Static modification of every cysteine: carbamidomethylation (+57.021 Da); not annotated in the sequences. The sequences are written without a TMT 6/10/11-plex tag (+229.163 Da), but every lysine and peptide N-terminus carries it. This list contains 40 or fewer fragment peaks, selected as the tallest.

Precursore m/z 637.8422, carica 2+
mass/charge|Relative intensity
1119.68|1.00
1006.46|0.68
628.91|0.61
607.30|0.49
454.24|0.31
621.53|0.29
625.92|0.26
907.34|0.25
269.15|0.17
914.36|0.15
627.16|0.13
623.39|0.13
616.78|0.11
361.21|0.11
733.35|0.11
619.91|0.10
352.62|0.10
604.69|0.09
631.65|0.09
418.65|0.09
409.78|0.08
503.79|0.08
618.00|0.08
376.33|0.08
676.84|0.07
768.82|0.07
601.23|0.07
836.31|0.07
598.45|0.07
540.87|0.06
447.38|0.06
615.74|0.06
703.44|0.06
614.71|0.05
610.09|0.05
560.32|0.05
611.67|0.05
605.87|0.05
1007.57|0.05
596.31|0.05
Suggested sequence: MPYTNAVIH [near certain, 99%]
Modified residues: only the fixed ones
Molecular formula: C55[13C]4H92N13[15N]O15S
Calculated mass: 1273.6692 Da
Precursor error: +0.5 ppm
Share of listed intensity explained: 52%
Precursor neutral mass: 1273.670 Da
Residues whose order the peaks leave open: P2-Y3, T4-N5
Interpreted peaks:
y2 269.15
b1 361.21
b3 621.53
precursor-H2O^2 628.91
b5 836.31
b6 907.34
y8 914.36
b7 1006.46
b7+i 1007.57
b8 1119.68

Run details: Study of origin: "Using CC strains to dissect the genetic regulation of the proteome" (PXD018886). Origin (species): Mus musculus. Digested with trypsin. MS2 spectra: CID, acquired on Orbitrap Fusion Lumos. Fragments were measured at unit resolution, so match them within 0.5 m/z.